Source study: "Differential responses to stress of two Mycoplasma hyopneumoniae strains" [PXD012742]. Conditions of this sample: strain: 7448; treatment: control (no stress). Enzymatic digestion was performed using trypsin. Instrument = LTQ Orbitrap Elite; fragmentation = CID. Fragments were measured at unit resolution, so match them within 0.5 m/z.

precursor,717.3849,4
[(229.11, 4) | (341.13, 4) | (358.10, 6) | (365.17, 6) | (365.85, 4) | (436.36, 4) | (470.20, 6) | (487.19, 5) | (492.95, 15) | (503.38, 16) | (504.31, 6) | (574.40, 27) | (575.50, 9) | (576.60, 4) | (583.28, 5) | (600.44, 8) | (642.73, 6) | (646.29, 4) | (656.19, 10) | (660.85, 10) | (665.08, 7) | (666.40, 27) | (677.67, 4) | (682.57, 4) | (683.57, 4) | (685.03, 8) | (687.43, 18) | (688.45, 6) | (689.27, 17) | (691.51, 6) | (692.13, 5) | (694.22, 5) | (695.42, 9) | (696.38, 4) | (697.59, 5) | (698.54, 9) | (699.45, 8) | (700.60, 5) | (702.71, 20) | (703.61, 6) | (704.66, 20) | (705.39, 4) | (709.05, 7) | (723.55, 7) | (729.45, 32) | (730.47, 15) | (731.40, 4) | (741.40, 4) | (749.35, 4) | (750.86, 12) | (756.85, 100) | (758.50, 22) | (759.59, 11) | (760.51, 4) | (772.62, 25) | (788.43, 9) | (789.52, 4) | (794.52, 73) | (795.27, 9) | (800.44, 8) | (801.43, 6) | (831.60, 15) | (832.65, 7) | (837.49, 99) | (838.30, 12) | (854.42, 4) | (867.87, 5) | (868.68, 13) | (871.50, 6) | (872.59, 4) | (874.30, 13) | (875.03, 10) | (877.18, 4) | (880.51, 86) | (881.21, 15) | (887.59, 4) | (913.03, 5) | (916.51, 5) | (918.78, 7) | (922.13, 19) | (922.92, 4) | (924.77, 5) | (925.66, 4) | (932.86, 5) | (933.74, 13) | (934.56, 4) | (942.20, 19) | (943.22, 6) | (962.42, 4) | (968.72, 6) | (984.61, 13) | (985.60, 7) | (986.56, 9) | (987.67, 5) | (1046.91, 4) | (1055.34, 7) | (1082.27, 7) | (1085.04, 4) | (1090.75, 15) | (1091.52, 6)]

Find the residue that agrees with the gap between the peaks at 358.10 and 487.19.
Observed 129.09, residue mass 129.04, matched to glutamate (E).

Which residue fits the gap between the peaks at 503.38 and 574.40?
The gap is 71.02, which matches alanine (A), residue mass 71.04.

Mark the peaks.
y4: 503.38
y5: 574.40
y6: 687.43
y7: 758.50
y8: 887.59
y9: 984.61
y9++: 492.95
y18+++: 666.40
y21+++: 756.85
y22+++: 794.52
y23+++: 837.49
y24+++: 880.51
b2: 229.11
b3: 358.10
b4: 487.19
b8: 871.50
b17++: 942.20
b20++: 1090.75
b3-NH3: 341.13
b5-NH3: 583.28
y11++ or b5: 600.44
y19+++ or b13-H2O++: 704.66
y4 isotope: 504.31
y5 isotope: 575.50
y6 isotope: 688.45
y7 isotope: 759.59
b8 isotope: 872.59
y9 isotope: 985.60

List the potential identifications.
NNEEIVGDAAKRQLETNPEAIASIKR
Match probability: 0.99
Competing matches: none in contention

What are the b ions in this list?
b2, b3, b4, b8, b17 and b20.

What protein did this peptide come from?
Chaperone protein DnaK (dnaK, Q4AAR4, Mesomycoplasma hyopneumoniae), residues 46 to 71.

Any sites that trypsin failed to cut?
Yes, 3; the enzyme did not cut after K11, R12 and K25.